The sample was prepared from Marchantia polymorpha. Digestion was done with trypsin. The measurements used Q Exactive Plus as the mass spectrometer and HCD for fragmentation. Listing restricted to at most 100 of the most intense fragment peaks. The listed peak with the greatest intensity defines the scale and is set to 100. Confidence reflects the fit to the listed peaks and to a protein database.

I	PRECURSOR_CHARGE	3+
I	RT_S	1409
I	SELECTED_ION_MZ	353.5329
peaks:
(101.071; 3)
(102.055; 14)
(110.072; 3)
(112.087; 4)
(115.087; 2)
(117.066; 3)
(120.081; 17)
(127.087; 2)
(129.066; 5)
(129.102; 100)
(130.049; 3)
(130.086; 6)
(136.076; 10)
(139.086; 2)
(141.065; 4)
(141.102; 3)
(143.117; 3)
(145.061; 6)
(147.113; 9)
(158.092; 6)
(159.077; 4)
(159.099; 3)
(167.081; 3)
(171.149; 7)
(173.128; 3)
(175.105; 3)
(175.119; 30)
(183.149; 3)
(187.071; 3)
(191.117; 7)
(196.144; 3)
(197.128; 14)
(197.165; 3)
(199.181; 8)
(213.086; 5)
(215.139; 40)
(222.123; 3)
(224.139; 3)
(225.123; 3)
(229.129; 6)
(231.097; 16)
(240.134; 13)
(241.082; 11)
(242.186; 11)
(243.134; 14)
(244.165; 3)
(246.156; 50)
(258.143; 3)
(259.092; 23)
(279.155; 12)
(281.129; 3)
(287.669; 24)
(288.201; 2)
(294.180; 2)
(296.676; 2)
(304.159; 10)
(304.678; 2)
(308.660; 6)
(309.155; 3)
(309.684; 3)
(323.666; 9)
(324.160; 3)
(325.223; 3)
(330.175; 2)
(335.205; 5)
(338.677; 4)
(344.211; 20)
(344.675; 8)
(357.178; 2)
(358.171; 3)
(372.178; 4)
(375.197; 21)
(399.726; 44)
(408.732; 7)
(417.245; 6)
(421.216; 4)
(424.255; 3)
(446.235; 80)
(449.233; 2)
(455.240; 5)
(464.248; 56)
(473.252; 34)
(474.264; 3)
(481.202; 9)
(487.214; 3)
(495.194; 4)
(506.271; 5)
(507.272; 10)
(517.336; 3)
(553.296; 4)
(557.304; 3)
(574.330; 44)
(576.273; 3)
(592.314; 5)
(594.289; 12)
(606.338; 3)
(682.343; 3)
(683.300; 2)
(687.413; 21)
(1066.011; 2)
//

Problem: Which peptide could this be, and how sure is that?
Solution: IEELKAEAR
Posterior probability: 0.99

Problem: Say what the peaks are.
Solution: 102.055 [E immonium], 112.087 [R-NH3 immonium], 158.092 [y1-NH3], 175.119 [y1], 215.139 [a2], 225.123 [b2-H2O], 229.129 [y2-NH3], 231.097 [int(EE-CO)], 241.082 [int(EE-H2O)], 242.186 [int(LK)], 243.134 [b2], 246.156 [y2], 259.092 [int(EE)], 279.155 [y5-NH3²⁺], 287.669 [y5²⁺], 335.205 [y6-H2O²⁺], 344.211 [y6²⁺], 358.171 [y3-NH3], 372.178 [b3], 375.197 [y3], 399.726 [y7-H2O²⁺], 408.732 [y7²⁺], 446.235 [y4], 464.248 [y8-H2O²⁺], 473.252 [y8²⁺], 557.304 [y5-NH3], 574.330 [y5], 687.413 [y6]

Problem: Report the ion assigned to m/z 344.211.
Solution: The ion at m/z 344.211 is y6²⁺, corresponding to the last 6 residues (LKAEAR), charge 2+.